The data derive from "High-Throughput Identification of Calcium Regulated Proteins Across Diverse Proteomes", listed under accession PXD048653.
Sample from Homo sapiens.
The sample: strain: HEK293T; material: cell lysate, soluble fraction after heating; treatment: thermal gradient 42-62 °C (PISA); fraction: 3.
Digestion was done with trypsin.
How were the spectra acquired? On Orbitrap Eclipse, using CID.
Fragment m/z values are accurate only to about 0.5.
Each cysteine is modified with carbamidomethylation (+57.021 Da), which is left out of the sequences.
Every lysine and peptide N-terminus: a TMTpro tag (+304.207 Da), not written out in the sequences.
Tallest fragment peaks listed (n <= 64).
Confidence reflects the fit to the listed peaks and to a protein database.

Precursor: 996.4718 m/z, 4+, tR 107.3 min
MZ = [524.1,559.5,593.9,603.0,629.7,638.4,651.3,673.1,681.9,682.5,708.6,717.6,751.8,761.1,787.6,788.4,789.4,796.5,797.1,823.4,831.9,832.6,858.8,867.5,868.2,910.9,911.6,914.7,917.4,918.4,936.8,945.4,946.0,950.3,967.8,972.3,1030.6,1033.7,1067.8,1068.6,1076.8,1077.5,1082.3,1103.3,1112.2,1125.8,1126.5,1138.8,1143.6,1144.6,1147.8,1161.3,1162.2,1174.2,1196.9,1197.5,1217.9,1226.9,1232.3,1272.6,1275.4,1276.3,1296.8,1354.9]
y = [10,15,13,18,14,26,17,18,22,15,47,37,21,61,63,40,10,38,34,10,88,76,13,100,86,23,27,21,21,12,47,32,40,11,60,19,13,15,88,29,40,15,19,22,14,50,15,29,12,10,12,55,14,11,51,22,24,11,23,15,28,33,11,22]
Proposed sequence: RSTAPSAAASASASAAASS(+79.97)PAGGGAEALELLEHCGVCR
P(correct): 80%
Next best: none
Measured neutral mass: 3981.858 Da
Fragment ions: 651.3 y5; 917.4 y7; 1030.6 y8; 1143.6 y9; 1272.6 y10; 914.7 y17++; 1082.3 y20++; 1125.8 y21++; 1161.3 y22++; 1196.9 y23++; 1232.3 y24++; 1354.9 y27++; 524.1 b8++; 559.5 b9++; 603.0 b10++; 638.4 b11++; 681.9 b12++; 717.6 b13++; 761.1 b14++; 796.5 b15++; 831.9 b16++; 867.5 b17++; 910.9 b18++; 1147.8 y23-H3PO4++; 945.4 b19-H3PO4++; 1126.5 y9-NH3 or b23-H2O++; 972.3 precursor-H3PO4++++; 918.4 y7 M+1; 1144.6 y9 M+1